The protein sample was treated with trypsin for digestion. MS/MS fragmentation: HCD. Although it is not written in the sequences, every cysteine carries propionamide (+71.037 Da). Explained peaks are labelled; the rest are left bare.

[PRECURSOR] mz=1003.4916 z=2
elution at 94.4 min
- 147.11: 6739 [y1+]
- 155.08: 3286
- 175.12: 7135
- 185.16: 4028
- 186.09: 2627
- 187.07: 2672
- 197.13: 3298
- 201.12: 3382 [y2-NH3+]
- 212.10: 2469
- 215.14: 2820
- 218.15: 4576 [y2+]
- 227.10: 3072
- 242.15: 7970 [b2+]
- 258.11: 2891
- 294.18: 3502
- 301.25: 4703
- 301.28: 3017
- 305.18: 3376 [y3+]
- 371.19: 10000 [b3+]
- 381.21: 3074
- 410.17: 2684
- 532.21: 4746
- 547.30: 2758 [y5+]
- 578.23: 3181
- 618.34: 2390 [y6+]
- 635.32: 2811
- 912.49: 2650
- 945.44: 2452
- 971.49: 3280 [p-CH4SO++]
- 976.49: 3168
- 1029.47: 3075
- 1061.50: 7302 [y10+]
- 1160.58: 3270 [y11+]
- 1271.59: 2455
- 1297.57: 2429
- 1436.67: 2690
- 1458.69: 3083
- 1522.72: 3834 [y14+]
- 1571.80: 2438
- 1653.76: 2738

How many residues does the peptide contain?
It contains 18 residues.

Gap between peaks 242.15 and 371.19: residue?
Between the peaks lies a gap of 129.04, matching glutamate (E), for which the residue mass is 129.04.

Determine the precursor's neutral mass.
The value is 2004.969 Da, the product of (m/z − 1.00728) and 2.

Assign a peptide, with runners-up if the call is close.
- IQELSM[Oxidation]QVEDAQAELSAK (99%)

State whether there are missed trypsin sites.
No missed sites.

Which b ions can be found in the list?
b2 and b3.

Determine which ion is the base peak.
m/z 371.19 is labelled b3+, which refers to the first 3 residues (IQE), charge 1+.

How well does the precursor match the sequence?
We calculate m/z 1003.4910, so the error is +0.6 ppm.